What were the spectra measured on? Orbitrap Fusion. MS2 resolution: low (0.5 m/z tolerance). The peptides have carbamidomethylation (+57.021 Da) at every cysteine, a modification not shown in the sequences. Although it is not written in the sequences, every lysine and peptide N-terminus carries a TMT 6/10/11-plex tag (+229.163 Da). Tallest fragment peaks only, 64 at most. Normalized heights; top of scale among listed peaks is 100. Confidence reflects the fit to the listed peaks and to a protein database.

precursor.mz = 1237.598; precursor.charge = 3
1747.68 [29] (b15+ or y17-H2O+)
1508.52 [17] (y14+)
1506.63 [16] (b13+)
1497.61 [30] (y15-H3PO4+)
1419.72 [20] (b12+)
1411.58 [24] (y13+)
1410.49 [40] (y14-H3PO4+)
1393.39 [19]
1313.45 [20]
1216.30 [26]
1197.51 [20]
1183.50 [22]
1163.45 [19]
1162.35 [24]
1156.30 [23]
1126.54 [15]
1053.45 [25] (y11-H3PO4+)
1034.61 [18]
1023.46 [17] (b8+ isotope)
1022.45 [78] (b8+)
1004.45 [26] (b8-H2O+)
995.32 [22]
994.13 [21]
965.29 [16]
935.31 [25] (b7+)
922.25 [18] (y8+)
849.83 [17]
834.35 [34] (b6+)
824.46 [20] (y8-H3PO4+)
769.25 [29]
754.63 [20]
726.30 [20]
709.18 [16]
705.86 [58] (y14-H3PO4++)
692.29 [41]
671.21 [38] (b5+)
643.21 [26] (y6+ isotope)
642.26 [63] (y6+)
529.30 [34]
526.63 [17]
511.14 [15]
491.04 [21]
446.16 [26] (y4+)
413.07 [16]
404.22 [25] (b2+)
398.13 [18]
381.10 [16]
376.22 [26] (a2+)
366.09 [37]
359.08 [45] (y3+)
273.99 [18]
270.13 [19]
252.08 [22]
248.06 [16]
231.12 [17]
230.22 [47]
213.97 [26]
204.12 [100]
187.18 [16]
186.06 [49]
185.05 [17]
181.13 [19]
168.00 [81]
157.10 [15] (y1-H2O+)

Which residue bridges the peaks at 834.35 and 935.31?
The gap equals 100.96 and corresponds to threonine (T), which has a residue mass of 101.05.

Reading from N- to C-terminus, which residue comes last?
R, arginine.

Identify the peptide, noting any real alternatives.
SSPGLYTSPGQDSLQPTAVSPPYGGDIS(ph)PVSPSR
ID confidence: 98%
Could also be: -

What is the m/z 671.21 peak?
m/z 671.21 is identified as b5+, representing the first 5 residues (SSPGL), charge 1+.

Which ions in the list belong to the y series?
y3, y4, y6, y8, y13 and y14.